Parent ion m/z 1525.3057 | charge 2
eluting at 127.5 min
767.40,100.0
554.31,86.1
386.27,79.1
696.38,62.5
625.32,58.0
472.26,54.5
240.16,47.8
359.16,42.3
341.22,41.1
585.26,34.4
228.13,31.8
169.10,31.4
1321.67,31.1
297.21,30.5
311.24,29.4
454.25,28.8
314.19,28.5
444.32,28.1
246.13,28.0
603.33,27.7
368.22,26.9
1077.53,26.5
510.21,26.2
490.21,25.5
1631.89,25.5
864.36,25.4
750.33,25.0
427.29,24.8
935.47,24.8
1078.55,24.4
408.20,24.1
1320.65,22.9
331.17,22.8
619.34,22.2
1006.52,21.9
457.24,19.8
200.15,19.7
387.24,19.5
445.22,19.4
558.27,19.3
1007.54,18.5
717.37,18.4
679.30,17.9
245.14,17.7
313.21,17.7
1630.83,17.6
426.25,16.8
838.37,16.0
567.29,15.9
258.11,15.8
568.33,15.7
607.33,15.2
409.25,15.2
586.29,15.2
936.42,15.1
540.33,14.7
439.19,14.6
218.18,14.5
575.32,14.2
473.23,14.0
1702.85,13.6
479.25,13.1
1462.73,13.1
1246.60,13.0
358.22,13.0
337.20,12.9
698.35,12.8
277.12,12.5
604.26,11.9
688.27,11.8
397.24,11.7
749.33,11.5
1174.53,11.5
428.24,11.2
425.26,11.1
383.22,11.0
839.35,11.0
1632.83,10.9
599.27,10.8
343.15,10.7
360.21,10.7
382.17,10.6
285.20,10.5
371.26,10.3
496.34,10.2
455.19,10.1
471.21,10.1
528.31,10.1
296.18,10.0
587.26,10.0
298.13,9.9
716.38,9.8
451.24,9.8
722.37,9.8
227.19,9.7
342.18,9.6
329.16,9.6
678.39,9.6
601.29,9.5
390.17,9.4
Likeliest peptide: TGSLIMIFEVEGAAPAAAPAKQEAAAPAPAAK
Confidence: very high
Mods: none
Molecular formula: C136H221N35O42S
Monoisotopic mass: 3048.5954 Da
Error: +0.5 ppm
Matched intensity: 49%
Bonds covered: 14 of 31
Neutral mass: 3048.597 Da
Annotation:
y2-H2O 200.15
y2 218.18
b3-H2O 228.13
b3 246.13
a4 331.17
b4-H2O 341.22
b4 359.16
b4 M+1 360.21
y4-H2O 368.22
y4 386.27
y4 M+1 387.24
y5-H2O 439.19
a5 444.32
b5-H2O 454.25
b5-H2O M+1 455.19
y5 457.24
b5 472.26
b5 M+1 473.23
y6 554.31
a6 575.32
b6-H2O 585.26
b6-H2O M+1 586.29
b6 603.33
b6 M+1 604.26
y7-H2O 607.33
y7 625.32
y8-H2O 678.39
y8 696.38
b7-H2O 698.35
b7 716.38
y9-H2O 749.33
y9 767.40
y11-H2O 1006.52
y14 or a13 1320.65
y16 1462.73
y18 1630.83

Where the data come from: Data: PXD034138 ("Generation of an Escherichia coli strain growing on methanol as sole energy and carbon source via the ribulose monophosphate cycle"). Origin (species): Escherichia coli. Sample details: material: cells. Proteins were proteolysed with trypsin. Recorded on Orbitrap Fusion Lumos. MS2 resolution: low (0.5 m/z tolerance).